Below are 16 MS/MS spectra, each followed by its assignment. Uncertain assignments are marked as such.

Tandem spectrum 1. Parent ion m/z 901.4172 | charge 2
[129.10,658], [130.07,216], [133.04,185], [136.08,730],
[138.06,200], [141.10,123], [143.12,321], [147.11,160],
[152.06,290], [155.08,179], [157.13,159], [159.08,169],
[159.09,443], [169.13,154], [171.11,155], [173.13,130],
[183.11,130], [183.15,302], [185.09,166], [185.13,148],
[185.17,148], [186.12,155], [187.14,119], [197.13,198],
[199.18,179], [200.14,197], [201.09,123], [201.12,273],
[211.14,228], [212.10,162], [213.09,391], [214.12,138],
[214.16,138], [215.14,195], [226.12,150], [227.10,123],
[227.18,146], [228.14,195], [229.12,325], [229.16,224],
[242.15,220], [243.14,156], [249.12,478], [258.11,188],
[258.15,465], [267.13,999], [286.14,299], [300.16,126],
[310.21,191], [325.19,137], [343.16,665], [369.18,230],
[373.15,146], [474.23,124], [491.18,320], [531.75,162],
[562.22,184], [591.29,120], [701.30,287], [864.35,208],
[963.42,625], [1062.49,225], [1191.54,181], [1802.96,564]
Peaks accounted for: imm. Y (136.08) | imm. W (159.09) | y2-H2O+ (249.12) | int(GEA) (258.11) | int(TGV) (258.15) | y2+ (267.13) | b3+ (373.15) | b7+ (701.30) | b8+ (864.35) | b9+ (963.42) | b10+ (1062.49) | b11+ (1191.54)
Peptide matches:
1. WGEAGAEYVVESTGVFT | 90%
Calculated mass: 1800.8206 Da
Precursor error: -0.4 ppm
Bond coverage: 7 of 16
Specificity: one end was not made by the enzyme

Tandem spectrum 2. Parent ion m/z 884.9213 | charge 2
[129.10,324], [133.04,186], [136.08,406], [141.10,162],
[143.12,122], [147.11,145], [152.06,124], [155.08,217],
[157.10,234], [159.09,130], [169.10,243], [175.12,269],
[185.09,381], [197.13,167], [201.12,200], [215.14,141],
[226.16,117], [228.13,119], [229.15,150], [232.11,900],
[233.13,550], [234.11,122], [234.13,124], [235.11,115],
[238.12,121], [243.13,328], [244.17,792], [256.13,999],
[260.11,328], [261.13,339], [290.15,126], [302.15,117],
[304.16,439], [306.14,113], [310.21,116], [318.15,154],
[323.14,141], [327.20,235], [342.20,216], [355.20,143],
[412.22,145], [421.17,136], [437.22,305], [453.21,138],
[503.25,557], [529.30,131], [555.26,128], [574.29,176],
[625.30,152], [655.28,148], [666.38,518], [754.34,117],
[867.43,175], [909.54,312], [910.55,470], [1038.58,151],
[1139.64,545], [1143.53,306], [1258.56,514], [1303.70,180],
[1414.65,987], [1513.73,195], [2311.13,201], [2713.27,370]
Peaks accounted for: a2+ (157.10) | y1+ (175.12) | b2+ (185.09) | a3+ (228.13) | b3-H2O+ (238.12) | b3+ (256.13) | y2+ (304.16) | a4+ (327.20) | b4+ (355.20) | b5+ (412.22) | y5+ (625.30) | y6+ (754.34) | y7+ (867.43) | y9+ (1143.53) | y10+ (1258.56) | y12+ (1414.65) | y13+ (1513.73)
Peptide matches:
1. SPAVGVDFELESFSER | 99%
Calculated mass: 1767.8315 Da
Precursor error: -2.0 ppm
Bond coverage: 11 of 15
Specificity: one end was not made by the enzyme

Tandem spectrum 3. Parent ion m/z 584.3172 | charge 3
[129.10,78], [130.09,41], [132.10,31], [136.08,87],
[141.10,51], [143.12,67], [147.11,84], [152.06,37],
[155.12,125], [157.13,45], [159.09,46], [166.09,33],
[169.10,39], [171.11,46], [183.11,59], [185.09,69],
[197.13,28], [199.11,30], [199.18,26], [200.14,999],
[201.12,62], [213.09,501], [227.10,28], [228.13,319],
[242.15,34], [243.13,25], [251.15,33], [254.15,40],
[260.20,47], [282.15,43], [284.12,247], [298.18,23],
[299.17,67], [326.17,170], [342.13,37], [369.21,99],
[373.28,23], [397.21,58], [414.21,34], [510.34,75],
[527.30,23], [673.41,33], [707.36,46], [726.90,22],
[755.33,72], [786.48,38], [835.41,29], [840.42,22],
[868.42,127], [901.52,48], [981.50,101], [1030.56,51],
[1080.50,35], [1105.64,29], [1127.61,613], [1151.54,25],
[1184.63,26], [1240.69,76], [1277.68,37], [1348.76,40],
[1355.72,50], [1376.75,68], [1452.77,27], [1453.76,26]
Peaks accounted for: y1-H2O+ (129.10) | y1-NH3+ (130.09) | imm. Y (136.08) | int(AP-CO) (141.10) | y1+ (147.11) | int(AP) (169.10) | int(PD-CO) (185.09) | int(PE-CO) (199.11) | a2+ (200.14) | int(PD) (213.09) | int(PE) (227.10) | b2+ (228.13) | int(HL) (251.15) | y2+ (260.20) | int(APD) (284.12) | b3+ (299.17) | int(PDL) (326.17) | int(PED) (342.13) | y3+ (373.28) | int(LAPD) (397.21) | int(LYH) (414.21) | y4+ (510.34) | int(LYHL) (527.30) | y12++ (726.90) | y6+ (786.48) | y7+ (901.52) | y8+ (1030.56) | y9+ (1127.61) | y10+ (1240.69) | y11+ (1355.72) | y12+ (1452.77)
Peptide matches:
1. (cam)-GLAPDLPEDLYHLIK | 65%

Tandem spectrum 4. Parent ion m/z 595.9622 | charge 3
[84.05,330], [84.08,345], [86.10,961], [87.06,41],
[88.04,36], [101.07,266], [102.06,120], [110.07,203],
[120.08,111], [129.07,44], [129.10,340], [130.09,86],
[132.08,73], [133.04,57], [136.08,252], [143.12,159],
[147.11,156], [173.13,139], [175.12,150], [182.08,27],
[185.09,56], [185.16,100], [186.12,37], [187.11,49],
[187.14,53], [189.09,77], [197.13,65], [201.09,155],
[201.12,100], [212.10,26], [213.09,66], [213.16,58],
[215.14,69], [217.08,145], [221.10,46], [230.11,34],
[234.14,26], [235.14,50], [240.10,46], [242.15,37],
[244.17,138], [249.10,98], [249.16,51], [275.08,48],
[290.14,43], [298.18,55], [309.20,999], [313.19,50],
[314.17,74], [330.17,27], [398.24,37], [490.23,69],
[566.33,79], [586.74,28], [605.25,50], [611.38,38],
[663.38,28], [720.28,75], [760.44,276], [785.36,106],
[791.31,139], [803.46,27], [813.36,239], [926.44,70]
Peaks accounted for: imm. E-H2O (84.05) | imm. K-NH3 (84.08) | imm. L/I (86.10) | imm. D (88.04) | imm. Q (101.07) | imm. E (102.06) | y1+ (175.12) | b1+ (186.12) | y2+ (290.14) | y4+ (490.23) | y5+ (605.25) | b5+ (611.38) | y6+ (720.28) | y7+ (791.31)
Peptide matches:
1. (cam)-KIQALQQQADDAEDR | 20%
2. K(cam)IQALQQQADDAEDR | 15%

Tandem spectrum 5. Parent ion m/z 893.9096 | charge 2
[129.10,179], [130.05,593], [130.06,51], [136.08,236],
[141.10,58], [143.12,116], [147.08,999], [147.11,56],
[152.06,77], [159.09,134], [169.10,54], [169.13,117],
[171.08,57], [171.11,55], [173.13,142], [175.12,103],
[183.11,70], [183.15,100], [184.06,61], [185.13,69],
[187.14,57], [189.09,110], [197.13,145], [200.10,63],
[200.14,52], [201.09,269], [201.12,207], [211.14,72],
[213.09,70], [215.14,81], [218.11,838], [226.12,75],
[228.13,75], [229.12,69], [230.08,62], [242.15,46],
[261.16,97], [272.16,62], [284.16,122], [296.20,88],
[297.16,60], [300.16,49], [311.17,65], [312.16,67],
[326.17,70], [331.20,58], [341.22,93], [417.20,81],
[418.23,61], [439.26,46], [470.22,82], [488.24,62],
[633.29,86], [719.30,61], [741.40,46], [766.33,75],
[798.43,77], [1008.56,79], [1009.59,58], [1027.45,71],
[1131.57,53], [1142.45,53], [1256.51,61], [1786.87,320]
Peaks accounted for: y1-NH3+ (130.05) | imm. Y (136.08) | y1+ (147.08) | b2-H2O+ (171.08) | int(SI-CO) (173.13) | int(SI-H2O) (183.11) | int(LA) (185.13) | b2+ (189.09) | y2-H2O+ (200.10) | int(NI-CO) (200.14) | y2-NH3+ (201.09) | int(SI) (201.12) | y2+ (218.11) | int(NI) (228.13) | int(ID) (229.12) | int(DN) (230.08) | int(SLA) (272.16) | b3-H2O+ (284.16) | int(IDA) (300.16) | y3+ (331.20) | b4+ (417.20) | y4+ (418.23) | b5-H2O+ (470.22) | b5+ (488.24) | b6-H2O+ (633.29) | b7+ (766.33) | b9+ (1027.45) | b11+ (1256.51)
Peptide matches:
1. TSIDAYDNFDNISLAQ | 99%
Calculated mass: 1785.8057 Da
Precursor error: -0.6 ppm
Bond coverage: 10 of 15
Specificity: one end was not made by the enzyme

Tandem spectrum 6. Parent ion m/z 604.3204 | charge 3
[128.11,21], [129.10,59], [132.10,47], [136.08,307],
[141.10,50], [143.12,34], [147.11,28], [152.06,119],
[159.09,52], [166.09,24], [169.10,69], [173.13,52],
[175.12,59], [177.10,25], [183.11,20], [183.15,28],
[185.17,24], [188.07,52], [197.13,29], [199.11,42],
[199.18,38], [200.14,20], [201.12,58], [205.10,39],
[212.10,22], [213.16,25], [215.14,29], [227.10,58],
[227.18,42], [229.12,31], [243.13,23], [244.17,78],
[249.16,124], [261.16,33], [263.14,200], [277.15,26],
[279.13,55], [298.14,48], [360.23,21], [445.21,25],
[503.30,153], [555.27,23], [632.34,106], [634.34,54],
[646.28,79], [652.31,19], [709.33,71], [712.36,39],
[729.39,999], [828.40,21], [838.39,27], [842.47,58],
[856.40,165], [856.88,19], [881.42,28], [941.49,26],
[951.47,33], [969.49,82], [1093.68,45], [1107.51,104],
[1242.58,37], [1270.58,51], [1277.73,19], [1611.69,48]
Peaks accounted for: y1+ (175.12) | int(GF-CO) (177.10) | int(PE-CO) (199.11) | int(LL-CO) (199.18) | int(GF) (205.10) | int(PE) (227.10) | int(LL) (227.18) | int(FL) (261.16) | y4+ (503.30) | y5+ (632.34) | b5+ (652.31) | b6+ (709.33) | y6-NH3+ (712.36) | y6+ (729.39) | a7+ (828.40) | b7-H2O+ (838.39) | y7+ (842.47) | b7+ (856.40) | a8+ (941.49) | b8-H2O+ (951.47) | b8+ (969.49)
Peptide matches:
1. (cam)-DKGFFGFLLPESQIR | 45%
2. DK(cam)GFFGFLLPESQIR | 10%
3. D(cam)KGFFGFLLPESQIR | 5%

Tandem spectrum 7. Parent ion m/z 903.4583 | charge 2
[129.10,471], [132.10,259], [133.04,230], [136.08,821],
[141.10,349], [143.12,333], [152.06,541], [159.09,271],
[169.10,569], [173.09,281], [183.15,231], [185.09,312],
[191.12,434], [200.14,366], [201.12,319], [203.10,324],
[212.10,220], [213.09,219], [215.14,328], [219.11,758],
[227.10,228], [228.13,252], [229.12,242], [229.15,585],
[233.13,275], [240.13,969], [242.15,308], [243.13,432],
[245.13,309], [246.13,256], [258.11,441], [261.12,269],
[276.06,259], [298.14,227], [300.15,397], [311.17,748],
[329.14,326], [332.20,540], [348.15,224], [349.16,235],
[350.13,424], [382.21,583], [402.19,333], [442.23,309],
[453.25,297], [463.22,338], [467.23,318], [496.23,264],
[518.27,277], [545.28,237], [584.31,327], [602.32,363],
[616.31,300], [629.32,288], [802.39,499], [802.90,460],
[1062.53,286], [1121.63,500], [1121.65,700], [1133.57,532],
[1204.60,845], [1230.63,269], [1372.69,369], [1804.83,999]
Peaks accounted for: a2+ (191.12) | y2-H2O+ (203.10) | b2+ (219.11) | int(AAP) (240.13) | int(LAD) (300.15) | int(AAAP) (311.17) | b3+ (332.20) | int(PAAAA) (382.21) | b5+ (518.27) | y7-H2O+ (584.31) | y7+ (602.32) | b11+ (1062.53) | b12+ (1133.57) | b13+ (1204.60) | b15+ (1372.69)
Peptide matches:
1. AFLADPSAFAAAAPAAAATT | 90%
Calculated mass: 1804.8996 Da
Precursor error: +1.4 ppm
Bond coverage: 7 of 19
Specificity: one end was not made by the enzyme

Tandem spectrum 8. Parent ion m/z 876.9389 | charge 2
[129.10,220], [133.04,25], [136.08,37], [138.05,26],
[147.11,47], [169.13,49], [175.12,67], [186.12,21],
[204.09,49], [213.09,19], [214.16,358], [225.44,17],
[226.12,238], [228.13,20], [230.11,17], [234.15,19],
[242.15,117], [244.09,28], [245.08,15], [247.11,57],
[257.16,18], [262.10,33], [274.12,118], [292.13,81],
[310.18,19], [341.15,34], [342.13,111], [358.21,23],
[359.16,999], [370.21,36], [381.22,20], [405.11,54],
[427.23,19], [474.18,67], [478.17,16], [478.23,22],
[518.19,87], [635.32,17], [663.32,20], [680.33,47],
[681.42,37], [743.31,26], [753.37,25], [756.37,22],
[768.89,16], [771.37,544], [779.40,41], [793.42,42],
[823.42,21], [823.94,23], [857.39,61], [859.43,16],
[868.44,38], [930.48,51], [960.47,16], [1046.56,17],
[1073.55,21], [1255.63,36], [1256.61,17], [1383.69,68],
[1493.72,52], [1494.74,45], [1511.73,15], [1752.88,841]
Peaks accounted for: y1-H2O+ (129.10) | y1+ (147.11) | a2+ (214.16) | int(GAT) (230.11) | y2+ (234.15) | b2+ (242.15) | b3+ (370.21) | y3+ (381.22) | b4+ (427.23) | y4-NH3+ (478.23) | y6-NH3+ (663.32) | y6+ (680.33) | y14++ (756.37) | y7+ (793.42) | b8+ (823.42) | precursor-NH3++ (868.44) | y8+ (930.48) | b9+ (960.47) | b10+ (1073.55) | y11+ (1255.63) | y13+ (1383.69) | y14-H2O+ (1493.72) | y14+ (1511.73) | precursor+ (1752.88)
Peptide matches:
1. (cam)-AIQGATSHHLGQNFSK | 70%

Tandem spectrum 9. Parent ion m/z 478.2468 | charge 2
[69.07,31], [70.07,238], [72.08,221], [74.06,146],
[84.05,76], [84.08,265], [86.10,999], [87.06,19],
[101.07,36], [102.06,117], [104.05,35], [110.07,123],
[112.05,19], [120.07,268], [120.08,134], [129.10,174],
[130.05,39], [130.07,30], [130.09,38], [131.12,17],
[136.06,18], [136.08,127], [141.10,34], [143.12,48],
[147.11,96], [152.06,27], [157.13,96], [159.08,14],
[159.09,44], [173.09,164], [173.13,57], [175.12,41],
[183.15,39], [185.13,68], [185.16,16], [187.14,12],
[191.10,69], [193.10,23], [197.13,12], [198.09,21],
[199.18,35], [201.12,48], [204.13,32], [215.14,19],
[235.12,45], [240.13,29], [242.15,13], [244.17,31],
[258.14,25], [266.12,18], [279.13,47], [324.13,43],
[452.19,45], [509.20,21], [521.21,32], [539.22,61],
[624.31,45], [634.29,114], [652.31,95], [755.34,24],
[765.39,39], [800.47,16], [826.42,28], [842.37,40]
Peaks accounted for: imm. T (74.06) | imm. Q-NH3 (84.05) | imm. L/I (86.10) | imm. Q (101.07) | y1-H2O+ (102.06) | imm. H (110.07) | y1+ (120.07) | int(LA-CO) (157.13) | a2+ (159.08) | y2-H2O+ (173.09) | int(SL-CO) (173.13) | int(LA) (185.13) | y2+ (191.10) | int(SL) (201.12) | int(HQ) (266.12) | b3+ (324.13) | b4+ (452.19) | b5-H2O+ (521.21) | b5+ (539.22) | a6+ (624.31) | b6-H2O+ (634.29) | b6+ (652.31) | b7+ (765.39)
Peptide matches:
1. DAHQSLLAT | 99%
Calculated mass: 954.4771 Da
Precursor error: +2.1 ppm
Bond coverage: 6 of 8
Specificity: one end was not made by the enzyme

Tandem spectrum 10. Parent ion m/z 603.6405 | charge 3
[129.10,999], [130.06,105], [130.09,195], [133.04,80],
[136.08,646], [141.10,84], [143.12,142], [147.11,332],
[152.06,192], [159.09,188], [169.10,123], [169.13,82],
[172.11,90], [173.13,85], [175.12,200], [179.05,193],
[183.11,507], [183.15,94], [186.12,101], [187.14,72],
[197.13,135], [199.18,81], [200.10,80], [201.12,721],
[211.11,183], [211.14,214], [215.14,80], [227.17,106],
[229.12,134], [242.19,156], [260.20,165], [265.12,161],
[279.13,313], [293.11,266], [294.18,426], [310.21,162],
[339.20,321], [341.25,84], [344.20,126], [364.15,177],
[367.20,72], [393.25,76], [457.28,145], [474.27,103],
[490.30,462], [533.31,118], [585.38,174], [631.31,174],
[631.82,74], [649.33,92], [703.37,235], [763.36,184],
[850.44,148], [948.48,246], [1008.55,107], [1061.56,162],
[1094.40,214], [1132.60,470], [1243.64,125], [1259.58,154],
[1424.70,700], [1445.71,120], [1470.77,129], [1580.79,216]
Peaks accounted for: y1-H2O+ (129.10) | y1-NH3+ (130.09) | imm. Y (136.08) | y1+ (147.11) | imm. W (159.09) | a2+ (201.12) | b2-H2O+ (211.11) | b2+ (229.12) | y2-H2O+ (242.19) | y2+ (260.20) | int(YEA) (364.15) | b4-H2O+ (367.20) | y4+ (533.31) | y5-NH3+ (631.31) | y6+ (763.36) | y7+ (948.48) | y8+ (1061.56) | y9+ (1132.60) | y10-H2O+ (1243.64) | b11-NH3+ (1259.58) | y11+ (1424.70) | y13+ (1580.79)
Peptide matches:
1. EVGVYEALK(cam)DDSWLK | 85%
Calculated mass: 1807.8992 Da
Precursor error: +0.2 ppm
Bond coverage: 9 of 14

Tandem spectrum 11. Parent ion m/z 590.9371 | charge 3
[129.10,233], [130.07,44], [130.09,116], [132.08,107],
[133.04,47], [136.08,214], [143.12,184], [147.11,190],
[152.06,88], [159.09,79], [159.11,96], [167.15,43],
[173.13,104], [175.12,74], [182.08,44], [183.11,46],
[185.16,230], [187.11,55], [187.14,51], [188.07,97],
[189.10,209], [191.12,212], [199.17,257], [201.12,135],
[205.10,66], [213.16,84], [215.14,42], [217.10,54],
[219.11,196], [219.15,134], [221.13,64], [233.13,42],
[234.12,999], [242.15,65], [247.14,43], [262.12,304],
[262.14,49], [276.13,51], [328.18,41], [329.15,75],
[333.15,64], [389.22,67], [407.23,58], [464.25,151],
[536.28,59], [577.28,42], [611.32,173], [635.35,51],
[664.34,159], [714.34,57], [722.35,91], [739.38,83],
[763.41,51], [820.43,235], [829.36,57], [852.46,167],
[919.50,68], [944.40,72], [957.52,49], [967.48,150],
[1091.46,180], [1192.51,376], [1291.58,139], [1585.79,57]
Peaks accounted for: y1-H2O+ (129.10) | y1-NH3+ (130.09) | y1+ (147.11) | a2+ (234.12) | b2+ (262.12) | y2+ (262.14) | b3+ (333.15) | y5+ (577.28) | y6+ (714.34) | y7+ (829.36) | y8+ (944.40) | y9+ (1091.46) | y10+ (1192.51) | y11+ (1291.58)
Peptide matches:
1. (cam)-GFAFVTFDDHDTVDK | 60%

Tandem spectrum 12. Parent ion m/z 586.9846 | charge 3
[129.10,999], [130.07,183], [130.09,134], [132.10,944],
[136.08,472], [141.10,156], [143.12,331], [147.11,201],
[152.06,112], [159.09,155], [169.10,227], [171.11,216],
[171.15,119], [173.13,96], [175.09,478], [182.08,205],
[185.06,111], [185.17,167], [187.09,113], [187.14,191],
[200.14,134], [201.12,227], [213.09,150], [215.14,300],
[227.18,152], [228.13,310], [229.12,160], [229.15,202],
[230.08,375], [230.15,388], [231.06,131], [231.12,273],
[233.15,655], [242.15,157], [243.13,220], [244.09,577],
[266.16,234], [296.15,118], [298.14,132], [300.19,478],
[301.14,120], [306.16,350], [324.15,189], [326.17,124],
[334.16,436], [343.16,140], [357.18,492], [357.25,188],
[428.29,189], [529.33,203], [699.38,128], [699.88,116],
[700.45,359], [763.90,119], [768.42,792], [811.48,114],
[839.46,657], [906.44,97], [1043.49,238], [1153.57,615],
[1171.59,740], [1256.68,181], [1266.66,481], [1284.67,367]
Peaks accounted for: y1+ (132.10) | y2-H2O+ (215.14) | y2+ (233.15) | b2+ (266.16) | int(EIN) (357.18) | b12++ (699.38) | b13++ (763.90) | b10-H2O+ (1153.57) | b10+ (1171.59) | a11+ (1256.68) | b11-H2O+ (1266.66) | b11+ (1284.67)
Peptide matches:
1. KHLEINPDHSIIETL | 90%
Calculated mass: 1757.9312 Da
Precursor error: +0.4 ppm
Bond coverage: 6 of 14
Specificity: one end was not made by the enzyme

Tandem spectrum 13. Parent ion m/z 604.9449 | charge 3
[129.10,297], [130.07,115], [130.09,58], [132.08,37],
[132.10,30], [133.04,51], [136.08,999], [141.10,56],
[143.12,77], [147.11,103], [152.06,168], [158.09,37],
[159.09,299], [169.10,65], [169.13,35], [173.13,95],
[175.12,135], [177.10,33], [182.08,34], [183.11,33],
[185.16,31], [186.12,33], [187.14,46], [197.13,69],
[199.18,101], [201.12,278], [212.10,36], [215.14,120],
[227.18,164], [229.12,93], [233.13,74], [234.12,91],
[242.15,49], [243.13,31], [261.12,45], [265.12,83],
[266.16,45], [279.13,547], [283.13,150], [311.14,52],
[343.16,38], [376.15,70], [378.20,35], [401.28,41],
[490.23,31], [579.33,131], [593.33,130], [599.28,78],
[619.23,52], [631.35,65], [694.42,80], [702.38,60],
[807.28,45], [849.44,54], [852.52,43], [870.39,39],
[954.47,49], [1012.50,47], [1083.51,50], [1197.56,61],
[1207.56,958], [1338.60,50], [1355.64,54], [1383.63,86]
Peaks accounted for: imm. Y (136.08) | imm. W (159.09) | y2-H2O+ (265.12) | b2+ (266.16) | y2+ (283.13) | int(PYD) (376.15) | b5+ (579.33) | b10++ (599.28) | int(PYDEN) (619.23) | b8+ (954.47) | b9+ (1083.51) | b10+ (1197.56) | a11+ (1355.64) | b11+ (1383.63)
Peptide matches:
1. HKELAPYDENWFYT | 85%
Calculated mass: 1811.8155 Da
Precursor error: -1.4 ppm
Bond coverage: 7 of 13
Specificity: one end was not made by the enzyme

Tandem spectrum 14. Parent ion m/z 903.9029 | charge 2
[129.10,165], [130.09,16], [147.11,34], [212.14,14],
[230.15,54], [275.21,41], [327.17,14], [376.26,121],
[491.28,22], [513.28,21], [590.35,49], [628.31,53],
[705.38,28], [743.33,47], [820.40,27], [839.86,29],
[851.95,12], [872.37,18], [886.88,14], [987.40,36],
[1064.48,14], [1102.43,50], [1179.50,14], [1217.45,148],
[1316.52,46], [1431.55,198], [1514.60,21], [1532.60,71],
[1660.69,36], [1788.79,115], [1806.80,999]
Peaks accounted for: y1-H2O+ (129.10) | y1-NH3+ (130.09) | y1+ (147.11) | int(TK-H2O) (212.14) | int(TK) (230.15) | y2+ (275.21) | y3+ (376.26) | y4+ (491.28) | b4+ (513.28) | y5+ (590.35) | b5+ (628.31) | y6+ (705.38) | b6+ (743.33) | y7+ (820.40) | b7+ (872.37) | b8+ (987.40) | y9+ (1064.48) | b9+ (1102.43) | y10+ (1179.50) | b10+ (1217.45) | b11+ (1316.52) | b12+ (1431.55) | b13-H2O+ (1514.60) | b13+ (1532.60) | b14+ (1660.69) | precursor+ (1806.80)
Peptide matches:
1. (cam)-RVAEDDEDDDVDTKK | 50%
2. RVAE(cam)DDEDDDVDTKK | 10%

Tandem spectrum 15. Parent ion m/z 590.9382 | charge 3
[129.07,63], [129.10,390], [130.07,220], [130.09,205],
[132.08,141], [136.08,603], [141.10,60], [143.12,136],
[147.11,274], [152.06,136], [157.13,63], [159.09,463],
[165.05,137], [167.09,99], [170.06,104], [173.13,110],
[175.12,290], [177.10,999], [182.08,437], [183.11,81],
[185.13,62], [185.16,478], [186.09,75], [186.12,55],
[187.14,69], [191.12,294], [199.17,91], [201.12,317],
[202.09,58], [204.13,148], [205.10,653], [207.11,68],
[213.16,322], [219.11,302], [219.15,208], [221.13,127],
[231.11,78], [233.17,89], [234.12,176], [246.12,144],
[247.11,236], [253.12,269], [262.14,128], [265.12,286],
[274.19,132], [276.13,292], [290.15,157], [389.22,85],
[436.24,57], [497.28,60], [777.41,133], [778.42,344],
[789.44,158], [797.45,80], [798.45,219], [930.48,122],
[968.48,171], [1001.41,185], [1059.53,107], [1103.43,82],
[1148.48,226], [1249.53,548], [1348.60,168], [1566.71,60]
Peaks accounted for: y1-H2O+ (129.10) | y1-NH3+ (130.09) | y1+ (147.11) | a2+ (177.10) | b2+ (205.10) | y2+ (262.14) | b3+ (276.13) | y8+ (1001.41) | y9+ (1148.48) | y10+ (1249.53) | y11+ (1348.60) | y13+ (1566.71)
Peptide matches:
1. GFAFVTFDDH(cam)DTVDK | 40%
2. GFAFVTFDDHD(cam)TVDK | 10%
3. GFAFVTFDD(cam)HDTVDK | 10%
4. GFAFVTFD(cam)DHDTVDK | 10%

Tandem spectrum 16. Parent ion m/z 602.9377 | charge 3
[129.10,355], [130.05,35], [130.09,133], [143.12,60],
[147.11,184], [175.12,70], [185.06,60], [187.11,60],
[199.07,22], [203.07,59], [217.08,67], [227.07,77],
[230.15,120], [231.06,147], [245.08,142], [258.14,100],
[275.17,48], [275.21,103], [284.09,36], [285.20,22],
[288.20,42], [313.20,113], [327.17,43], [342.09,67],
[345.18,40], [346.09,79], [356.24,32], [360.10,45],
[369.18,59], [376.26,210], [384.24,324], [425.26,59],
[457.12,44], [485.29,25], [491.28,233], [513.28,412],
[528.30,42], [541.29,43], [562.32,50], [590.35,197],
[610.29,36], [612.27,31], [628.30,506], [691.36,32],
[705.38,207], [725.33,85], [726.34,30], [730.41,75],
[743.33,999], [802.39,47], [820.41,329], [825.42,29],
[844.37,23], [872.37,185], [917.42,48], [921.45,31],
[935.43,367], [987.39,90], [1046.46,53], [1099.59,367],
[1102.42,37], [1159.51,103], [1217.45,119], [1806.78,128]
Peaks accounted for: y1-H2O+ (129.10) | y1-NH3+ (130.09) | y1+ (147.11) | int(DT-H2O) (199.07) | int(DD-CO) (203.07) | int(DT) (217.08) | int(ED-H2O) (227.07) | int(TK) (230.15) | int(DD) (231.06) | int(ED) (245.08) | y2+ (275.21) | a2+ (285.20) | b2+ (313.20) | int(DTK-H2O) (327.17) | int(EDD-H2O) (342.09) | int(DTK) (345.18) | int(DDD) (346.09) | a3+ (356.24) | int(EDD) (360.10) | y3+ (376.26) | b3+ (384.24) | a4+ (485.29) | y4+ (491.28) | b4+ (513.28) | y5+ (590.35) | b5-H2O+ (610.29) | b5+ (628.30) | y6+ (705.38) | b6+ (743.33) | y7-H2O+ (802.39) | y7+ (820.41) | b7+ (872.37) | y8-H2O+ (917.42) | y8+ (935.43) | b8+ (987.39) | y9-H2O+ (1046.46) | b9+ (1102.42) | b10+ (1217.45)
Peptide matches:
1. (cam)-RVAEDDEDDDVDTKK | 75%

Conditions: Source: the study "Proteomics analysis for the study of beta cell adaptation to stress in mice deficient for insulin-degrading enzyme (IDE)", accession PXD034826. The sample derives from Mus musculus. Digestion enzyme: trypsin. The spectra were recorded on timsTOF. Note that fragments of known charge are reported as if singly charged.